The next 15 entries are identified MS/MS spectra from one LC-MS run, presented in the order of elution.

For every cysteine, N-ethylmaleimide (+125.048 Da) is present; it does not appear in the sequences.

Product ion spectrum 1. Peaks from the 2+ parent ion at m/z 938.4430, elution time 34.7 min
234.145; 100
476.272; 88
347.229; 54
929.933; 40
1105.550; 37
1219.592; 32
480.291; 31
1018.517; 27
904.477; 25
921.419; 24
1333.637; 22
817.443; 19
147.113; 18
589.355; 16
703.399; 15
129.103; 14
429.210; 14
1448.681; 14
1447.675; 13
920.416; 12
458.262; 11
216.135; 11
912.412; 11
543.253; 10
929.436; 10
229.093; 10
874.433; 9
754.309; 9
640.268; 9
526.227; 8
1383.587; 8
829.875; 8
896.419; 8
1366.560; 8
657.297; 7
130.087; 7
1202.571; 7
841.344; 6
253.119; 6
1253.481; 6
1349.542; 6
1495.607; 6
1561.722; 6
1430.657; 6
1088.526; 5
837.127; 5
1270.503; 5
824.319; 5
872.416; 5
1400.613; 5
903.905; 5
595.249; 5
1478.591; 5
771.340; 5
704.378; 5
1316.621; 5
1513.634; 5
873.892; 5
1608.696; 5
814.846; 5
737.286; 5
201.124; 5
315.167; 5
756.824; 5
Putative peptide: LSNNNNNSNSNNIEISK - 99%
Bonds covered: 15 of 16
From protein: SD21996p (Tm1, Q8IG84)
Position in protein: 614-630
Peak annotations: 129.103 y1-H2O | 130.087 y1-NH3 | 147.113 y1 | 201.124 b2 | 216.135 y2-H2O | 229.093 NN internal | 234.145 y2 | 315.167 b3 | 347.229 y3 | 429.210 b4 | 458.262 y4-H2O | 476.272 y4 | 526.227 b5-NH3 | 543.253 b5 | 589.355 y5 | 640.268 b6-NH3 | 657.297 b6 | 703.399 y6 | 754.309 b7-NH3 | 771.340 b7 | 817.443 y7 | 829.875 y15-NH3++ | 841.344 b8-NH3 | 904.477 y8 | 929.436 p-H2O++ | 929.933 p-NH3++ | 1018.517 y9 | 1088.526 y10-NH3 | 1105.550 y10 | 1202.571 y11-NH3 | 1219.592 y11 | 1270.503 b12-NH3 | 1316.621 y12-NH3 | 1333.637 y12 | 1383.587 b13-NH3 | 1400.613 b13 | 1430.657 y13-NH3 | 1447.675 y13 | 1448.681 y13 isotope | 1561.722 y14

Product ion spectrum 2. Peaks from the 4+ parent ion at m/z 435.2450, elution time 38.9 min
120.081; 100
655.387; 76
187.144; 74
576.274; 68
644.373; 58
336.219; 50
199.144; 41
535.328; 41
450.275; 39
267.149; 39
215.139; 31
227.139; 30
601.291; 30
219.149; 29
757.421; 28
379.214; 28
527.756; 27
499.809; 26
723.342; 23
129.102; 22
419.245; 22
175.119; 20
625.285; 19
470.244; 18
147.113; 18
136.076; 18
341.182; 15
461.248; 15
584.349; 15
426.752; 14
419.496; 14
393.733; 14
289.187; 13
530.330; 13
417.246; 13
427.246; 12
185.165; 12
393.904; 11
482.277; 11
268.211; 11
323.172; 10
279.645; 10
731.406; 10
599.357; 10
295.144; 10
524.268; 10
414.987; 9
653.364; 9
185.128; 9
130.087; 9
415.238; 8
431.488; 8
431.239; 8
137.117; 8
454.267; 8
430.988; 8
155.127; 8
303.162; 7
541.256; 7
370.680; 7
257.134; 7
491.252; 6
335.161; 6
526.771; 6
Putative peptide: M[Oxidation]KQHQAVLDAGVLRR - 99%
Bonds covered: 7 of 14
Peak annotations: 175.119 y1 | 335.161 b5++ | 336.219 y6++ | 370.680 b6++ | 393.733 y7++ | 419.245 p-CH4SO++++ | 419.496 p-CH4SO++++ isotope | 430.988 p-NH3++++ | 431.239 p-NH3++++ isotope | 431.488 p-NH3++++ 2nd isotope | 450.275 y8++ | 499.809 y9++ | 535.328 y10++ | 541.256 b4 | 599.357 y11++

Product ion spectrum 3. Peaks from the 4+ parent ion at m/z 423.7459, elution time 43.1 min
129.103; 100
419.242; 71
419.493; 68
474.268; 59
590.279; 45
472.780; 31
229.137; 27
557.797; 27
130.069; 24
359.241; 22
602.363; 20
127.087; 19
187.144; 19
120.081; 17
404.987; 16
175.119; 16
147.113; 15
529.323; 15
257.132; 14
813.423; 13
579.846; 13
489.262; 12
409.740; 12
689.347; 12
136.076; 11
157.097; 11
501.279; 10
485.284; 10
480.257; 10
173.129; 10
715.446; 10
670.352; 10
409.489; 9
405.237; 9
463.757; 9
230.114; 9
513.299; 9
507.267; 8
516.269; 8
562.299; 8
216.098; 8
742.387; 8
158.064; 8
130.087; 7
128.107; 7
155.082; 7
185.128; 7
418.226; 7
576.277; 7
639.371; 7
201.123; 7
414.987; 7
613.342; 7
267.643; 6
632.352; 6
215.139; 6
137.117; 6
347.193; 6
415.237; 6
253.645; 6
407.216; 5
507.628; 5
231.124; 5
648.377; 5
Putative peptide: GPNKHTITQIKDAIR - 99%
Bonds covered: 11 of 14
From protein: Chaperonin containing TCP1 subunit 6 (CCT6, Q9VXQ5)
Position in protein: 380-394
Peak annotations: 127.087 a2 | 155.082 b2 | 175.119 y1 | 185.128 AI internal | 187.144 TI-CO internal | 215.139 TI internal | 230.114 TQ internal | 267.643 b5++ | 359.241 y3 | 409.489 y14++++ | 409.740 y14++++ isotope | 419.242 p-H2O++++ | 419.493 p-NH3++++ | 472.780 y8++ | 474.268 y4 | 480.257 b9-H2O++ | 489.262 b9++ | 513.299 y13+++ | 516.269 b5-H2O | 529.323 y9++ | 579.846 y10++ | 602.363 y5 | 639.371 y11-H2O++ | 648.377 y11++ | 715.446 y6

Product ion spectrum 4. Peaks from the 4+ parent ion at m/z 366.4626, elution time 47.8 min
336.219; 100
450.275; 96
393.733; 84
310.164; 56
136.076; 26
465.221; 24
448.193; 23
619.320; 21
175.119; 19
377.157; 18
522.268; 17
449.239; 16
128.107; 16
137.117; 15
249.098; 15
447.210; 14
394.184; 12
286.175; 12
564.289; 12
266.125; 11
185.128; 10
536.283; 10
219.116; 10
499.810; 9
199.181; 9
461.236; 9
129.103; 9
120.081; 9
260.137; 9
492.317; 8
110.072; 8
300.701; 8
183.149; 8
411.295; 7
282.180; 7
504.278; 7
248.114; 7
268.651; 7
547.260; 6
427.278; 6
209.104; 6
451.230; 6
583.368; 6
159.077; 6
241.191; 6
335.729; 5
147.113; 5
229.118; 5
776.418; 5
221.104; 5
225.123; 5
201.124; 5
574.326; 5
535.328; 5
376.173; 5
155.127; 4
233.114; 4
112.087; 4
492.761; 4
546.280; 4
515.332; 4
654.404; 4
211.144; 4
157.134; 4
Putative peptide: QHQAVLDAGVLRR - 99%
Bonds covered: 8 of 12
Peak annotations: 110.072 imm. H | 112.087 imm. R-NH3 | 175.119 y1 | 201.124 LD-CO internal | 229.118 LD internal | 233.114 b4++ | 248.114 b2-H2O | 249.098 b2-NH3 | 266.125 b2 | 300.701 y5++ | 336.219 y6++ | 376.173 b3-H2O | 377.157 b3-NH3 | 393.733 y7++ | 394.184 b3 | 427.278 y3-NH3 | 447.210 b4-H2O | 448.193 b4-NH3 | 450.275 y8++ | 465.221 b4 | 499.810 y9++ | 535.328 y10++ | 546.280 b5-H2O | 547.260 b5-NH3 | 564.289 b5 | 583.368 y5-NH3 | 654.404 y6-NH3

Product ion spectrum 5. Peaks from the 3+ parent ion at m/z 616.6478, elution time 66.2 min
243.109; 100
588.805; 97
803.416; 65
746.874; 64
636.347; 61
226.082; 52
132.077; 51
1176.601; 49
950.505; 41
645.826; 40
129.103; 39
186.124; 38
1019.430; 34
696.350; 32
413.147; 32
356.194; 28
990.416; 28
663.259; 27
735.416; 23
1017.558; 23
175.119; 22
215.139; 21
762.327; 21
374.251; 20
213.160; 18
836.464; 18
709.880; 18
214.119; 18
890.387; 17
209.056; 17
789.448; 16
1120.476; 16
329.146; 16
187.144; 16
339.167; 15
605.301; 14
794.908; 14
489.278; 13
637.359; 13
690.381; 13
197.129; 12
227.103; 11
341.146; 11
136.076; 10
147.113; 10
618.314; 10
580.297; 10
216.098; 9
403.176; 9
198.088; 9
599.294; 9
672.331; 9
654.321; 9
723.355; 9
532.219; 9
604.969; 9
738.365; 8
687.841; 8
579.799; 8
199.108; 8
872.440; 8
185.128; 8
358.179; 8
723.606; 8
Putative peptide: NQLTTNPENTVFDAKR - 99%
Bonds covered: 12 of 15
From protein: Endoplasmic reticulum chaperone BiP (Hsc70-3, P29844)
Position in protein: 83-98
Peak annotations: 175.119 y1 | 187.144 LT-CO internal | 197.129 LT-H2O internal | 198.088 TN-H2O internal | 199.108 PE-CO internal | 215.139 LT internal | 216.098 TN internal | 226.082 b2-NH3 | 227.103 PE internal | 243.109 b2 | 339.167 b3-NH3 | 341.146 NPE internal | 356.194 b3 | 374.251 y3 | 489.278 y4 | 579.799 y10-H2O++ | 580.297 y10-NH3++ | 588.805 y10++ | 636.347 y5 | 645.826 y11++ | 654.321 b6-H2O | 672.331 b6 | 687.841 y12-NH3++ | 696.350 y12++ | 735.416 y6 | 738.365 y13-NH3++ | 746.874 y13++ | 794.908 y14-NH3++ | 803.416 y14++ | 836.464 y7 | 950.505 y8 | 1176.601 y10

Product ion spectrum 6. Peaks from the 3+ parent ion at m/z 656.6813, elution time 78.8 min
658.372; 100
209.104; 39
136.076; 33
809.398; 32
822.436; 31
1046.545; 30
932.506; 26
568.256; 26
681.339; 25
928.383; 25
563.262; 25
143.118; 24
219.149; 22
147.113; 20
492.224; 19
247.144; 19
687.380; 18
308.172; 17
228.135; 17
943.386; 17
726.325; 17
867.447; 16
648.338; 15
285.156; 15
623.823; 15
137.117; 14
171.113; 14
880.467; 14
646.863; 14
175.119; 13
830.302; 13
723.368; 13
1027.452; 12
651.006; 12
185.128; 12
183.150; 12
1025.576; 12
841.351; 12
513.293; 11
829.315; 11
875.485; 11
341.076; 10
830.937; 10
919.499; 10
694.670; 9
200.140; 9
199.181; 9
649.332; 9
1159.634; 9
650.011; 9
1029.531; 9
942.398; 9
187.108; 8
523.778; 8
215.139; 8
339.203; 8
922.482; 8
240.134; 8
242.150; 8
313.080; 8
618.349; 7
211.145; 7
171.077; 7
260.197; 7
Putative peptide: AHVMEIQLNGGSIEDKVK - 99%
Bonds covered: 10 of 17
Peak annotations: 147.113 y1 | 209.104 b2 | 285.156 LNG internal | 308.172 b3 | 523.778 y10++ | 568.256 b5 | 618.349 y5 | 651.006 p-NH3+++ | 681.339 b6 | 809.398 b7 | 830.937 y15++ | 875.485 y8 | 880.467 y16++ | 922.482 b8 | 932.506 y9 | 1029.531 y10-NH3 | 1046.545 y10 | 1159.634 y11

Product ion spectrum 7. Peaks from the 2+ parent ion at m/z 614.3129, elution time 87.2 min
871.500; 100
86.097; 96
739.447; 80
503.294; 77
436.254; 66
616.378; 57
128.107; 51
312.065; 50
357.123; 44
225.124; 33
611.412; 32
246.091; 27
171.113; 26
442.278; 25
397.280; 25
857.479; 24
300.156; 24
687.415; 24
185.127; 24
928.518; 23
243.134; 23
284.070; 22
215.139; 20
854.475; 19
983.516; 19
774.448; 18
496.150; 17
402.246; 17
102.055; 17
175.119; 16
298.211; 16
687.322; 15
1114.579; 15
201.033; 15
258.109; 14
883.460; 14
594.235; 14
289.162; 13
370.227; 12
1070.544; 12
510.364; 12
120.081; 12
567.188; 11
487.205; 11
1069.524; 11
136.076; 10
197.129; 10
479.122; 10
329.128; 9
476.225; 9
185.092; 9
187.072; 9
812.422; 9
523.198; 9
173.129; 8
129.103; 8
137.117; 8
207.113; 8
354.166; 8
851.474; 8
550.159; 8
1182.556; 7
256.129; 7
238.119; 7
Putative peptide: CQPSAITLNR - 99%
Bonds covered: 8 of 9
From protein: Nuclear protein localization protein 4 homolog (Npl4, Q9VBP9)
Position in protein: 242-251
Peak annotations: 86.097 imm. L/I | 175.119 y1 | 238.119 PSA-H2O internal | 256.129 PSA internal | 289.162 y2 | 329.128 a2 | 357.123 b2 | 402.246 y3 | 436.254 y8++ | 503.294 y4 | 523.198 b4-H2O | 594.235 b5-H2O | 616.378 y5 | 687.415 y6 | 774.448 y7 | 854.475 y8-NH3 | 871.500 y8

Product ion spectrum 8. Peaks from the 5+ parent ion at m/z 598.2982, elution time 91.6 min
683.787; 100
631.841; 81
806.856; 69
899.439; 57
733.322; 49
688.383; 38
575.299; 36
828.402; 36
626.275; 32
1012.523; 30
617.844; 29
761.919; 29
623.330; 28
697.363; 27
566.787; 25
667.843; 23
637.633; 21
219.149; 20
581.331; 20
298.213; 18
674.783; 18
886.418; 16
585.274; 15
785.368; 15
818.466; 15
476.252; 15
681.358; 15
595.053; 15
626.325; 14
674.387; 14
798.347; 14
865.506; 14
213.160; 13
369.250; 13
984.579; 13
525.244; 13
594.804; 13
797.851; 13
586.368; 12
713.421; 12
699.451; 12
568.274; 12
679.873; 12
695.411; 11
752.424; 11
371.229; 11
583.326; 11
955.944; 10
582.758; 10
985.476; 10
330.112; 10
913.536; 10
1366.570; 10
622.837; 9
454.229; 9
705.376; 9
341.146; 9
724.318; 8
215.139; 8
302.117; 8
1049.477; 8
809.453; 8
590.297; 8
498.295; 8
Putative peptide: LTHTDLKPENILFVDSDYTSHYNHK - 99%
Bonds covered: 14 of 24
Peak annotations: 215.139 b2 | 341.146 PEN internal | 454.229 PENI internal | 525.244 y8++ | 566.787 b10-NH3++ | 568.274 b5 | 575.299 b10++ | 582.758 y9++ | 622.837 b11-H2O++ | 623.330 b11-NH3++ | 626.275 y10++ | 631.841 b11++ | 674.783 y11-H2O++ | 679.873 b12-NH3++ | 681.358 b6 | 683.787 y11++ | 688.383 b12++ | 724.318 y12-H2O++ | 733.322 y12++ | 761.919 b13++ | 785.368 y6 | 797.851 y13-H2O++ | 798.347 y13-NH3++ | 806.856 y13++ | 809.453 b7 | 886.418 y7 | 1049.477 y8 | 1366.570 y11

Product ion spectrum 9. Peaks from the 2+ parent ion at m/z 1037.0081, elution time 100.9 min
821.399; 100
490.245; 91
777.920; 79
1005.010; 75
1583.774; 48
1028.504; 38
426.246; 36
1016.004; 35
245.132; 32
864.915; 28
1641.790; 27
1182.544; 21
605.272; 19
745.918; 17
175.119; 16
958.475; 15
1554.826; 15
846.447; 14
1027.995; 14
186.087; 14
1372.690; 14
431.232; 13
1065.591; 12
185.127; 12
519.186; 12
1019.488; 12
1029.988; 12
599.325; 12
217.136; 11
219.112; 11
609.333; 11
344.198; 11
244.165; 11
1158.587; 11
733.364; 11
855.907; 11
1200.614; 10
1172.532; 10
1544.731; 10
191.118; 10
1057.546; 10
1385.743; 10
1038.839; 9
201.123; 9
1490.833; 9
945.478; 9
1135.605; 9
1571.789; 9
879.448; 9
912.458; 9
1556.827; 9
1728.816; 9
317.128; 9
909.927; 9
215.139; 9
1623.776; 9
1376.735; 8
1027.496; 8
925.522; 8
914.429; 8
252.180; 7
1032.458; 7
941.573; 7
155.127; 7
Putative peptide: NAMSDPEIQQILKDPAM[Oxidation]R - 90%
Bonds covered: 8 of 17
From protein: Stress-induced-phosphoprotein 1 (Stip1, Q9VPN5)
Position in protein: 435-452
Peak annotations: 175.119 y1 | 186.087 b2 | 317.128 b3 | 426.246 y4-CH4SO | 490.245 y4 | 519.186 b5 | 599.325 y10-H2O++ | 605.272 y5 | 733.364 y6 | 745.918 y13-CH4SO++ | 777.920 y13++ | 846.447 y7 | 1005.010 p-CH4SO++ | 1027.995 p-H2O++ | 1028.504 p-NH3++ | 1490.833 y13-CH4SO | 1554.826 y13 | 1583.774 b14

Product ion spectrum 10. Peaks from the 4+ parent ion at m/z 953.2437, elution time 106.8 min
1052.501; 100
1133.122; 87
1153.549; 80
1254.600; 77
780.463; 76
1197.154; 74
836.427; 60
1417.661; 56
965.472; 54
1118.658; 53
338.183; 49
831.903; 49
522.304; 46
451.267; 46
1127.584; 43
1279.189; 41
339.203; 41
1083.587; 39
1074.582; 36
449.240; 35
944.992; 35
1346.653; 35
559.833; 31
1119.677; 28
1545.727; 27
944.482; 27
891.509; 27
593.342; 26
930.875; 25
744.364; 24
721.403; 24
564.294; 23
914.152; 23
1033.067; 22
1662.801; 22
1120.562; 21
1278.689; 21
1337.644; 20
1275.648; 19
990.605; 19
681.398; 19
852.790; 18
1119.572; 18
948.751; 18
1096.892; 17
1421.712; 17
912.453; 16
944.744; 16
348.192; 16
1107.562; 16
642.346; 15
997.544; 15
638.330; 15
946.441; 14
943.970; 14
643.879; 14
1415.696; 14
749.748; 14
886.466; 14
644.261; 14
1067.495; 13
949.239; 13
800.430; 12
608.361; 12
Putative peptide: KDPIAGVVPLQPAPNRQPDATVQYTTSEDQAALYR - 99%
Bonds covered: 23 of 34
From protein: Peroxisomal multifunctional enzyme type 2 (Mfe2, Q9VXJ0)
Position in protein: 458-492
Peak annotations: 338.183 y2 | 339.203 PLQ internal | 348.192 ALY internal | 451.267 y3 | 522.304 y4 | 559.833 b11++ | 593.342 y5 | 608.361 b12++ | 643.879 b13++ | 681.398 b7 | 721.403 y6 | 780.463 b8 | 836.427 y7 | 852.790 b24+++ | 891.509 b17++ | 965.472 y8 | 990.605 b10 | 997.544 b19++ | 1033.067 b20++ | 1052.501 y9 | 1074.582 b21-H2O++ | 1083.587 b21++ | 1096.892 b31+++ | 1118.658 b11 | 1119.572 y31+++ | 1120.562 b32+++ | 1133.122 b22++ | 1153.549 y10 | 1197.154 b23++ | 1254.600 y11 | 1278.689 b24++ | 1279.189 b24++ isotope | 1337.644 y24-H2O++ | 1346.653 y24++ | 1417.661 y12 | 1545.727 y13

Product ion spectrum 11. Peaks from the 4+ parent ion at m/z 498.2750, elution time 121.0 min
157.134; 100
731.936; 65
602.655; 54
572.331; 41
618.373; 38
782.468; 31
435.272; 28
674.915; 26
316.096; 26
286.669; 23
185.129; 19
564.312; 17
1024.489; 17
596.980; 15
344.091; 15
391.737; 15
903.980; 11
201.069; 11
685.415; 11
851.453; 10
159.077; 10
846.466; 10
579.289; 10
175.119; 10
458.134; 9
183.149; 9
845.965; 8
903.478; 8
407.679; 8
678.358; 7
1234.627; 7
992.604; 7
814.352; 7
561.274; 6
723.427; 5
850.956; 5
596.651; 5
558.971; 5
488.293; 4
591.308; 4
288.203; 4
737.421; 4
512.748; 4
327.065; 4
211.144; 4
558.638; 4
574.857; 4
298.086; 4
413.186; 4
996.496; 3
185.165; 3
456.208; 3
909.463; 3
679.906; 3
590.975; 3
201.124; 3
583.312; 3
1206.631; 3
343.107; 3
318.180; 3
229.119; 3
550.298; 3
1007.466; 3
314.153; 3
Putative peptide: AIDCNLSRPLPIHFLR - 99%
Bonds covered: 13 of 15
Peak annotations: 157.134 a2 | 175.119 y1 | 183.149 PL-CO internal | 185.129 b2 | 201.124 LS internal | 211.144 PL internal | 229.119 ID internal | 286.669 y4++ | 288.203 y2 | 316.096 DC-CO internal | 343.107 CN internal | 344.091 DC internal | 391.737 y6++ | 435.272 y3 | 458.134 DCN internal | 488.293 y12+++ | 564.312 y13+++ | 572.331 y4 | 574.857 y9++ | 602.655 y14+++ | 618.373 y10++ | 674.915 y11++ | 685.415 y5 | 723.427 y12-NH3++ | 731.936 y12++ | 782.468 y6 | 845.965 y13++ | 846.466 y13++ isotope | 903.478 y14++ | 903.980 y14++ isotope | 992.604 y8

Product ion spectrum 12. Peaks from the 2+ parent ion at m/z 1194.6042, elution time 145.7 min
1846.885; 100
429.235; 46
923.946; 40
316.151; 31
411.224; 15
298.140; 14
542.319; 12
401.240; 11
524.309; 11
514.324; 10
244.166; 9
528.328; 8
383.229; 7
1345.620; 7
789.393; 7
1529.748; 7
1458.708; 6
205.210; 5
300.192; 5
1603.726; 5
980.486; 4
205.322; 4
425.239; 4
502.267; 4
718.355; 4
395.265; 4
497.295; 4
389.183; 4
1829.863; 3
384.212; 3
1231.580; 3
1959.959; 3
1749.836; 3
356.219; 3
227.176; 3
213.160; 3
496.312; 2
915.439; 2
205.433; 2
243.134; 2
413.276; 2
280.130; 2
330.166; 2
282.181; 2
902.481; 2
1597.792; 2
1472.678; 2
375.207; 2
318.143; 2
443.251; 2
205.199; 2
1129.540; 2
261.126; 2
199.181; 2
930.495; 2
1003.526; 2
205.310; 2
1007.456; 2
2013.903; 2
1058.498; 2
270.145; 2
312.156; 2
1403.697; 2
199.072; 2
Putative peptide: ESVLIPGYALNCTIASQQMPK - 99%
Bonds covered: 14 of 20
From protein: T-complex protein 1 subunit alpha (CCT1, P12613)
Position in protein: 210-230
Peak annotations: 199.072 b2-H2O | 199.181 LI-CO internal | 213.160 VL internal | 227.176 LI internal | 244.166 y2 | 282.181 SVL-H2O internal | 298.140 b3-H2O | 300.192 SVL internal | 316.151 b3 | 318.143 PGY internal | 375.207 y3 | 389.183 PGYA internal | 401.240 a4 | 411.224 b4-H2O | 413.276 SVLI internal | 429.235 b4 | 502.267 PGYAL internal | 514.324 a5 | 524.309 b5-H2O | 542.319 b5 | 718.355 y6 | 789.393 y7 | 902.481 y8 | 915.439 y16-NH3++ | 923.946 y16++ | 930.495 b9 | 980.486 y17++ | 1003.526 y9 | 1231.580 y10 | 1345.620 y11 | 1458.708 y12 | 1529.748 y13 | 1749.836 y15 | 1829.863 y16-NH3 | 1846.885 y16 | 1959.959 y17

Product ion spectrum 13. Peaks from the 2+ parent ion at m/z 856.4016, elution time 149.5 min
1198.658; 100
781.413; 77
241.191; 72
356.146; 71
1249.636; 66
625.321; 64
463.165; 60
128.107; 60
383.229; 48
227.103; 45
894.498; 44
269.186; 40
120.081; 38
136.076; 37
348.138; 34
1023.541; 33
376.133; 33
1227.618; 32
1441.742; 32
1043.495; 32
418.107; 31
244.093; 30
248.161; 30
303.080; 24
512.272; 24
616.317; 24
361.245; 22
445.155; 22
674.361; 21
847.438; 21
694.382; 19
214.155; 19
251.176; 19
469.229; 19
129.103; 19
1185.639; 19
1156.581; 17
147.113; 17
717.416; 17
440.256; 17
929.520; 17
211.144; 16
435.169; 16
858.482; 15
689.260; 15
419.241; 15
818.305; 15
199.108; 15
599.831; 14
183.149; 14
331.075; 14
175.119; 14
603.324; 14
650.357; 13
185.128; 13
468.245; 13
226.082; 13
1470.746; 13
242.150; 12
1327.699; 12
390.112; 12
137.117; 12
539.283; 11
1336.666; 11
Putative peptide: CFSPEEISSM[Oxidation]VLTK - 99%
Bonds covered: 9 of 13
From protein: Heat shock protein 68 (Hsp68, O97125)
Position in protein: 110-123
Peak annotations: 120.081 imm. F | 129.103 y1-H2O | 147.113 y1 | 248.161 y2 | 348.138 a2 | 356.146 PEE internal | 361.245 y3 | 376.133 b2 | 435.169 a3 | 445.155 b3-H2O | 463.165 b3 | 469.229 PEEI internal | 512.272 y9++ | 616.317 y11-H2O++ | 625.321 y11++ | 689.260 b5 | 694.382 y6 | 717.416 y7-CH4SO | 781.413 y7 | 818.305 b6 | 894.498 y8 | 1023.541 y9 | 1185.639 y11-CH4SO | 1249.636 y11 | 1336.666 y12

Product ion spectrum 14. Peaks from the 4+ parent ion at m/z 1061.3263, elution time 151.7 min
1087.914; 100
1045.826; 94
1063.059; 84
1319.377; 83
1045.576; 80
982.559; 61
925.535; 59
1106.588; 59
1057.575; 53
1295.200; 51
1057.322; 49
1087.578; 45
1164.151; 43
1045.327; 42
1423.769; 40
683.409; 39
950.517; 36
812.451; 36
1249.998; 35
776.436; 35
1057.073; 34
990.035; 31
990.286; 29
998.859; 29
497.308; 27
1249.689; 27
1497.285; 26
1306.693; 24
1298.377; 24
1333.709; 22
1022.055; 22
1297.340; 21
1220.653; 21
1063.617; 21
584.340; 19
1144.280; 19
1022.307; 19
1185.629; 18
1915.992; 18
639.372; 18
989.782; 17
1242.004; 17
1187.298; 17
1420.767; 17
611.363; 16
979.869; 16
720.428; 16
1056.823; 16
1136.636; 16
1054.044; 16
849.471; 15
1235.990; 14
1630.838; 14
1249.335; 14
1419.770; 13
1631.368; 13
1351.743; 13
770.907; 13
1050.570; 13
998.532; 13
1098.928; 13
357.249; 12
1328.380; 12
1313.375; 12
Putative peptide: TGKPLSVELGPGIM[Oxidation]GSIFDGIQRPLKDINELTESIYIPK - 99%
Bonds covered: 21 of 38
From protein: V-type proton ATPase catalytic subunit A isoform 2 (Vha68-2, Q27331)
Position in protein: 80-118
Peak annotations: 357.249 y3 | 497.308 b5 | 584.340 b6 | 639.372 PLSVEL internal | 683.409 b7 | 720.428 y6 | 770.907 b16++ | 776.436 y20+++ | 812.451 b8 | 849.471 y7 | 925.535 b9 | 950.517 y8 | 982.559 b10 | 989.782 y36++++ | 990.035 y36++++ isotope | 990.286 y36++++ 2nd isotope | 998.532 y26+++ | 998.859 y26+++ isotope | 1045.327 p-CH4SO++++ | 1045.576 p-CH4SO++++ isotope | 1045.826 p-CH4SO++++ 2nd isotope | 1056.823 p-H2O++++ | 1057.073 p-NH3++++ | 1057.322 p-NH3++++ isotope | 1057.575 p-NH3++++ 2nd isotope | 1087.578 y29+++ | 1087.914 y29+++ isotope | 1106.588 y30+++ | 1136.636 b12 | 1144.280 y31+++ | 1164.151 y20++ | 1185.629 b23++ | 1187.298 y32+++ | 1249.335 y34+++ | 1295.200 y22++ | 1306.693 y11 | 1319.377 y36+++ | 1333.709 b37+++ | 1351.743 y23++ | 1419.770 y12 | 1420.767 y12 isotope | 1423.769 y25++ | 1497.285 y26++ | 1915.992 b19

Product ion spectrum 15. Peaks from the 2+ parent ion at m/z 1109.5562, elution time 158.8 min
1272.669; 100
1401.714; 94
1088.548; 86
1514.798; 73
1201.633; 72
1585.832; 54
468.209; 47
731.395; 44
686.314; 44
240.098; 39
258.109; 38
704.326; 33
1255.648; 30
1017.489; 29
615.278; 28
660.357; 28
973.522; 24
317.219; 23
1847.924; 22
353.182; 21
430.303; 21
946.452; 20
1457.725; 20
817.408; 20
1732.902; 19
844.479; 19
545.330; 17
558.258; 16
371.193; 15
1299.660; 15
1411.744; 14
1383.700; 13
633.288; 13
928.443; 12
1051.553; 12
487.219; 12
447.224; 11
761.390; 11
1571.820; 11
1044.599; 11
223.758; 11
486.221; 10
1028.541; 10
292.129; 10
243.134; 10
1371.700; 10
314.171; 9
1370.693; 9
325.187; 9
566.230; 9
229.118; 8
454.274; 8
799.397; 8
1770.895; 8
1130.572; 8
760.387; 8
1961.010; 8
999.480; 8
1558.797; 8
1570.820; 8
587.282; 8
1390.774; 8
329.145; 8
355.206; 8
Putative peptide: EQLDFALEAIDEIADDLGLK - 90%
Bonds covered: 16 of 19
From protein: serine C-palmitoyltransferase (lace, Q9U912)
Position in protein: 565-584
Peak annotations: 229.118 LD internal | 240.098 b2-H2O | 243.134 LE internal | 258.109 b2 | 314.171 ALE internal | 317.219 y3 | 353.182 b3-H2O | 371.193 b3 | 430.303 y4 | 447.224 LDFA internal | 468.209 b4-H2O | 486.221 b4 | 545.330 y5 | 615.278 b5-H2O | 633.288 b5 | 660.357 y6 | 686.314 b6-H2O | 704.326 b6 | 731.395 y7 | 799.397 b7-H2O | 817.408 b7 | 844.479 y8 | 928.443 b8-H2O | 946.452 b8 | 973.522 y9 | 999.480 b9-H2O | 1017.489 b9 | 1088.548 y10 | 1130.572 b10 | 1201.633 y11 | 1255.648 y12-NH3 | 1272.669 y12 | 1383.700 y13-H2O | 1401.714 y13 | 1514.798 y14 | 1585.832 y15 | 1732.902 y16 | 1847.924 y17 | 1961.010 y18

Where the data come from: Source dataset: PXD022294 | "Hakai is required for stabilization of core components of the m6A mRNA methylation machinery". The material is from Drosophila melanogaster. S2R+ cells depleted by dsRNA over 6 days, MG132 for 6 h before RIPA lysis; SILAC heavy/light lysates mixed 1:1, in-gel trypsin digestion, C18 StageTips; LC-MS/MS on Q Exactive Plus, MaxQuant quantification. The sample: strain: S2R+; material: cells; silac mix: Hakai knockdown (heavy) vs lacZ control knockdown (light), forward. The proteins underwent trypsin digestion. Mass spectrometer Q Exactive Plus, fragmentation HCD.